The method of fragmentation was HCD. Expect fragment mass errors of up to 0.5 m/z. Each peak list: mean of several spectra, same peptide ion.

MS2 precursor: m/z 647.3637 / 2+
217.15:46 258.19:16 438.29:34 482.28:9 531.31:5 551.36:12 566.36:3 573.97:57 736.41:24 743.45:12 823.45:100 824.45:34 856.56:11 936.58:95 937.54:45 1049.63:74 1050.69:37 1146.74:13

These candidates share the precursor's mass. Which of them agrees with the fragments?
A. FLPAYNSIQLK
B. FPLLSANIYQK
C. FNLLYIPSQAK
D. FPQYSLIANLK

Result: B, FPLLSANIYQK. Count the b and y ions that match: 3 for A, 10 for B, 2 for C and 4 for D.

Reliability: 0.99
Ion assignments: a2 (217.15), y2-NH3 (258.19), y3 (438.29), y4 (551.36), y10^2 (573.97), y6 (736.41), b7 (743.45), y7 (823.45), y7+i (824.45), b8 (856.56), y8 (936.58), y8+i (937.54), y9 (1049.63), y9+i (1050.69), y10 (1146.74)